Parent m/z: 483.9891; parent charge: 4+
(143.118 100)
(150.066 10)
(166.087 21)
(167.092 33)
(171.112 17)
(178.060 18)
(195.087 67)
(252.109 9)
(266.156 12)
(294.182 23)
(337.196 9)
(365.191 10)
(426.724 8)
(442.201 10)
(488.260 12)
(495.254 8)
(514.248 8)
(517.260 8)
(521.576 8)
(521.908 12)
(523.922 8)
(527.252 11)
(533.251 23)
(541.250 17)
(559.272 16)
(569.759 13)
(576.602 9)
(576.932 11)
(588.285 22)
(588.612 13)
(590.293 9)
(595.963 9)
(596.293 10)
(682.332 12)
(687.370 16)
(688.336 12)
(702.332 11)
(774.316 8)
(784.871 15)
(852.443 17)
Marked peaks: 166.087 [y1]; 294.182 [y2]; 488.260 [y4]; 682.332 [y6]; 852.443 [y8]; 426.724 [y8 2+]; 495.254 [y9 2+]; 784.871 [y14 2+]; 588.285 [y16 3+]; 171.112 [b2]; 365.191 [b4]; 559.272 [b6]; 541.250 [b10 2+]; 569.759 [b11 2+]; 143.118 [a2]; 337.196 [a4]; 167.092 [int. GH-CO]; 195.087 [int. GH]; 252.109 [int. GHG]
Leading candidate: GLGHGHEQQHGLGHGHKF
Confidence: 99%
Molecular formula: C84H121N31O23
Cleavages seen: 10 of 17
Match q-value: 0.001

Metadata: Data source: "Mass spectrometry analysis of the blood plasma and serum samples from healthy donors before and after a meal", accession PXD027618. The sample was obtained from Homo sapiens. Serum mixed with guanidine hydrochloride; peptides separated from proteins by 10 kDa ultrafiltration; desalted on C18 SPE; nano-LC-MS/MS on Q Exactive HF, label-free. Experimental condition: material: blood serum; clinical group: healthy; extract: endogenous peptides (below 10 kDa ultrafiltrate, C18 desalted). The peptides under study were measured in the absence of a protease digestion step. Instrument used: Q Exactive HF.